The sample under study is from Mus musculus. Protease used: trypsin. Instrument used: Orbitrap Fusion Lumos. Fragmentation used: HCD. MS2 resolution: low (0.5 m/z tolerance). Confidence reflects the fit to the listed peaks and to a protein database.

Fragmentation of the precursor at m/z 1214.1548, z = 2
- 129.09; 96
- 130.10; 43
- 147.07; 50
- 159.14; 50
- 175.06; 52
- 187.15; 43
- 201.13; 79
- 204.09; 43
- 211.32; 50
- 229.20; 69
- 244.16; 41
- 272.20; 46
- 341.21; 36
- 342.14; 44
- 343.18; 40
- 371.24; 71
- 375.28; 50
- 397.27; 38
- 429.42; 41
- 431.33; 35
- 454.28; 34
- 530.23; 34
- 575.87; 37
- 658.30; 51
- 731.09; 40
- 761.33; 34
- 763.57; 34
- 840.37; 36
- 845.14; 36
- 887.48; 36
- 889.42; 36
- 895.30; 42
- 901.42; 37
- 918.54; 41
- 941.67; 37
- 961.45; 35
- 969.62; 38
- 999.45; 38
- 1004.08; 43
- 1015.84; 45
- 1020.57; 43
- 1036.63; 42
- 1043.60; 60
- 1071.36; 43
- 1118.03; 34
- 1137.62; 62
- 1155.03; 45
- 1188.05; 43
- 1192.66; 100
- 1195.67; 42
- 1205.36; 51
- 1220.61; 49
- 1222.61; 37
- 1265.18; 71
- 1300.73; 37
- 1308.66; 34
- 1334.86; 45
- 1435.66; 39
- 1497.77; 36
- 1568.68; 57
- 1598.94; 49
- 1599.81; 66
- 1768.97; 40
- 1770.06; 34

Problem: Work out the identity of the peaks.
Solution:
* 147.07 = y1
* 1020.57 = y9
* 1334.86 = y12
* 1497.77 = y13
* 1598.94 = y14
* 1768.97 = y16
* 941.67 = y17++
* 1043.60 = y19++
* 229.20 = b2
* 342.14 = b3
* 129.09 = y1-H2O
* 201.13 = a2
* 1205.36 = precursor-H2O++
* 1770.06 = y16 M+1

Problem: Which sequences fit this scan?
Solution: VELFGLGITYDQASTKELITTK (0.99)

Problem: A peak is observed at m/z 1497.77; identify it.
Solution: That's y13 at m/z 1497.77, in other words the last 13 residues (YDQASTKELITTK), charge 1+.